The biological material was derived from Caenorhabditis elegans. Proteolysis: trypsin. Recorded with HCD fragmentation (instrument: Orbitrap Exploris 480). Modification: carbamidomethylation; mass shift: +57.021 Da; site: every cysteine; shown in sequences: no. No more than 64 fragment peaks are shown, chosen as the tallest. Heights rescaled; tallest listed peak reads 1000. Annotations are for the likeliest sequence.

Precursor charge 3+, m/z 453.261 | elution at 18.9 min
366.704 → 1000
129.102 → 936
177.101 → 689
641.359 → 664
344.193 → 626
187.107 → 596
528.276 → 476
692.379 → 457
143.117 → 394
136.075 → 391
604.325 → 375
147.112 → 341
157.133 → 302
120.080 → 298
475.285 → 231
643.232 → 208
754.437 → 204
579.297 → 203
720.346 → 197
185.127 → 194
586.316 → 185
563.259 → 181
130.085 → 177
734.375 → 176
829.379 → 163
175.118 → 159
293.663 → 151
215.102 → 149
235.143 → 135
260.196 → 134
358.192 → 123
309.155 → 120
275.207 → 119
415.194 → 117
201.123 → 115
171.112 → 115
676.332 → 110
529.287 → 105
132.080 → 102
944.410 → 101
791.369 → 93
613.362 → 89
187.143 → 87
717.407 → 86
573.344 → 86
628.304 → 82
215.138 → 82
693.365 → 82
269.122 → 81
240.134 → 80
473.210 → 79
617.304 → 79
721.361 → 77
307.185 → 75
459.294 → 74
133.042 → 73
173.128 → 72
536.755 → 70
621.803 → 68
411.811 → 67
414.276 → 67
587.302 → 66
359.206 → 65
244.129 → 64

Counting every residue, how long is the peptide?
Its length is 11 residues.

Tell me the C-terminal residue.
K = lysine.

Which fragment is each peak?
y1 at 147.112; y2 at 275.207; y4 at 475.285; y5 at 604.325; y6 at 717.407; y6 2+ at 359.206; b4 at 528.276; b5 at 641.359; b6 at 754.437; y1-H2O at 129.102; y1-NH3 at 130.085; y5-H2O at 586.316; y5-NH3 at 587.302; y5-H2O 2+ at 293.663; a5 at 613.362; REE internal at 415.194

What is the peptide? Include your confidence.
  IREELLEAEKK | firm, 99%

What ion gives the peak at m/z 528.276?
That's b4 at m/z 528.276, in other words the first 4 residues (IREE), charge 1+.